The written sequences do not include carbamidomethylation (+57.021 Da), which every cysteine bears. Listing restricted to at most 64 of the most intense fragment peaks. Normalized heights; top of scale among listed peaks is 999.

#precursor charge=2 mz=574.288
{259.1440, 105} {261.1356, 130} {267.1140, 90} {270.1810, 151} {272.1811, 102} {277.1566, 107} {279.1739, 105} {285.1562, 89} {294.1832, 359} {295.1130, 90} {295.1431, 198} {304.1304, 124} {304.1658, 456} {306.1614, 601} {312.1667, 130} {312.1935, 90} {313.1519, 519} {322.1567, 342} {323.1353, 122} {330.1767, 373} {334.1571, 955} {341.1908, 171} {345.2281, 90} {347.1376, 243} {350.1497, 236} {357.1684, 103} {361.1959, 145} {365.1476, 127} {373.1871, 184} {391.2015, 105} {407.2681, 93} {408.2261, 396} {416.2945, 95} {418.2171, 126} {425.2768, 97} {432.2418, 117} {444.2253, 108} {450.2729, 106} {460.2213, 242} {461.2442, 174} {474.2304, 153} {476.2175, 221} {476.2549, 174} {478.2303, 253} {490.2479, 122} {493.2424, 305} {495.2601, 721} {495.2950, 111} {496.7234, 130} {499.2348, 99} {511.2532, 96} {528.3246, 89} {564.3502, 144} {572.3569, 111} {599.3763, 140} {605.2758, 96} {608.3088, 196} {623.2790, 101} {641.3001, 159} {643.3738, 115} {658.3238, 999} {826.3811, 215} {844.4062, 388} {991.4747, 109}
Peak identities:
| m/z | ion |
|---|---|
| 658.32 | y5+ |
| 495.26 | y4+ |
| 304.17 | b3+ |
| 408.23 | y3+ |
| 844.41 | y6+ |
| 330.18 | int. SNK |
| 294.18 | y2+ |
| 493.24 | int. YSNK |
| 478.23 | y4-NH3+ |
| 347.14 | int. YSN-H2O |
| 641.30 | y5-NH3+ |
| 312.17 | int. SNK-H2O |
| 365.15 | int. YSN |
| 490.25 | b4+ |
| 991.47 | y7+ |
| 277.16 | y2-NH3+ |
| 391.20 | y3-NH3+ |
Candidates:
1. GVFWYSNKF (confidence 0.99)
PTMs: none
Chemical formula: C58H74N12O13
Explained intensity: 40%
Measured neutral mass: 1146.561 Da

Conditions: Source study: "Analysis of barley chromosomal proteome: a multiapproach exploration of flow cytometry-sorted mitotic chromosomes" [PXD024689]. The analysed material came from Hordeum vulgare. Conditions of this sample: strain: Morex. Protease for the digest: trypsin. These spectra were measured on maXis.